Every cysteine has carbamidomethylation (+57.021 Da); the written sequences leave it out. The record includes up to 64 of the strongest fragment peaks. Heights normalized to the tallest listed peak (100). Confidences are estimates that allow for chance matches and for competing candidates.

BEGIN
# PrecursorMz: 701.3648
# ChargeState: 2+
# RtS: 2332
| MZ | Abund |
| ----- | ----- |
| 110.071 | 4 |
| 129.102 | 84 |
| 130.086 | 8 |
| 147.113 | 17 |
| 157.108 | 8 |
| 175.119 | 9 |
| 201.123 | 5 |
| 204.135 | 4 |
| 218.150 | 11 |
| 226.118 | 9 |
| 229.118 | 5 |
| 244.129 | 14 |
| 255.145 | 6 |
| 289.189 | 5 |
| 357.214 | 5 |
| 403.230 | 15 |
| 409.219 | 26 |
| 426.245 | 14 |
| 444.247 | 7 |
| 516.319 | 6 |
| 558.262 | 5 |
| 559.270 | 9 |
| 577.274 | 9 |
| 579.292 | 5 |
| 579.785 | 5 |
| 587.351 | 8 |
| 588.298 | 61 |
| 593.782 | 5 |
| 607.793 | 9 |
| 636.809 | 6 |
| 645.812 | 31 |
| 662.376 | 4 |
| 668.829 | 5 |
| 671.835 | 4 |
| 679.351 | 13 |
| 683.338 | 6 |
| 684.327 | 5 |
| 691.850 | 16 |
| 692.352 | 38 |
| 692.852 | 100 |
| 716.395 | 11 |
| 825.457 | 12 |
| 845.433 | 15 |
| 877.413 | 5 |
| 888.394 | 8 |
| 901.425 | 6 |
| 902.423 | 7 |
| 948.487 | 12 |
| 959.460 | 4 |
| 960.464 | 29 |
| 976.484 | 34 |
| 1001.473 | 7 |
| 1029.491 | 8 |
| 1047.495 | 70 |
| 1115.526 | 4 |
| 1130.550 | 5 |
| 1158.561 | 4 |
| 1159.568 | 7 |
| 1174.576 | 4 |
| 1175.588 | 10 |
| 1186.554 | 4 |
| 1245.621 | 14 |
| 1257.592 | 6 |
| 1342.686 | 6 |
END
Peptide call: RAGYEAQTVPGPR
Probability correct: 99%
Modified residues: none | Calculated mass: 1400.7161 Da | Mass error: -0.7 ppm | Share of listed intensity explained: 29% | Backbone bonds with an ion: 7 of 12 | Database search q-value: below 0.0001 | Measured neutral mass: 1400.715 Da | Order not shown by the fragments: G3-E5, A6-T8, P10-G11
Annotated peaks:
175.119	y1
426.245	y4
825.457	y8
1174.576	y11
1245.621	y12
577.274	b5
877.413	b8
976.484	b9
1130.550	b11
157.108	y1-H2O
255.145	y2-NH3
409.219	y4-NH3
959.460	b9-NH3
948.487	a9
692.852	parent-NH3(2+)
Likely also present: LDKSDEEAINAAK/2 at m/z 702.35, with y1 147.113, y2 218.150, b2 229.118, y3 289.189, b3 357.214, y4 403.230, b4 444.247, b5 559.270, y6 587.351, y7 716.395, y8 845.433, b8 888.394, y9 960.464, b9 1001.473, y10 1047.495, b10 1115.526, y11 1175.588, b11 1186.554, b12 1257.592

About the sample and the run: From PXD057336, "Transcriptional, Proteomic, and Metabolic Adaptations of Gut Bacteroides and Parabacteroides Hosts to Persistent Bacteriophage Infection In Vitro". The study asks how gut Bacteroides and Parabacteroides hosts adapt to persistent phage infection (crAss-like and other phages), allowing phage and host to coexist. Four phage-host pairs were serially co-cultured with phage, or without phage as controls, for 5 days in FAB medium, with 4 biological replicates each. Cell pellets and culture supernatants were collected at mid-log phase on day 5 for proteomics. Protease: trypsin. Peptides were fragmented with HCD and the spectra were recorded on Orbitrap Exploris 480.